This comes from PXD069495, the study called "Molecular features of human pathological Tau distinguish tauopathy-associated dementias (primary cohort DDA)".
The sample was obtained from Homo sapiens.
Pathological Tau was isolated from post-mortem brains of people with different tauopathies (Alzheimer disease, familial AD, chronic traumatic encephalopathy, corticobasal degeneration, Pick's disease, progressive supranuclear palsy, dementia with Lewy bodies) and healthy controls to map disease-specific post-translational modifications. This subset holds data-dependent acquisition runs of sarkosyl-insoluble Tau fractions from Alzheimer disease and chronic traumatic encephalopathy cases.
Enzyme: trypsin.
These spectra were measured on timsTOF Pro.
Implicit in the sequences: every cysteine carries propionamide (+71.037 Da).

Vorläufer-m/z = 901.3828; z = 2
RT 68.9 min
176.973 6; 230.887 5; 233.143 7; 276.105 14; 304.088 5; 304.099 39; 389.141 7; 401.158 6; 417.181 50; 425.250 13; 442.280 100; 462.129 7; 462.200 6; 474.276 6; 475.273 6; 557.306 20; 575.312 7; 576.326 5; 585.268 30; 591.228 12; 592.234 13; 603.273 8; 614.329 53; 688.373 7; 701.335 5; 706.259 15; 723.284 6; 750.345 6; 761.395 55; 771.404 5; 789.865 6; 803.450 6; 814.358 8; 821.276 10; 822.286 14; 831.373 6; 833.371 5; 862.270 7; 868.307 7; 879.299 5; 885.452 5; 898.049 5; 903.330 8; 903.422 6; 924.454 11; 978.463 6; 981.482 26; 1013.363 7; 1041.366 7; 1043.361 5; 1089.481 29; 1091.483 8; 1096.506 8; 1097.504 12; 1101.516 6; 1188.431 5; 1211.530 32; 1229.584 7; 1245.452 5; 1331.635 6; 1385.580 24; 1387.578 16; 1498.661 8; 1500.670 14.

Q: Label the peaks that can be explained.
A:
y(4)	442.28
y(5) +D	557.31
y(6) +G	614.33
y(7) +F	761.40
y(8) +Y	924.45
y(9) +G	981.48
y(10) +D	1096.51
y(11) +D	1211.53
y(12) +C	1385.58
y(13) +L	1498.66
y(14)++ +E	814.36
b(2) +CE	304.10
b(3) +L	417.18
b(4) +C	591.23
b(5) +D	706.26
b(6) +D	821.28
b(8) +GY	1041.37
b(9) +F	1188.43
b(10) +G	1245.45
y(4)-NH3	425.25
a(2)	276.11
internal CDDG	462.13

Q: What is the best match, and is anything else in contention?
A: CELCDDGYFGDPLGR
Posterior probability: 0.99
Not ruled out: none

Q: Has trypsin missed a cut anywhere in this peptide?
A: It has none.

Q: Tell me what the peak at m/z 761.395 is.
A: It is y(7) at m/z 761.395: the last 7 residues (FGDPLGR), charge 1+.

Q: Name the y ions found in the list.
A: y4, y5, y6, y7, y8, y9, y10, y11, y12, y13 and y14.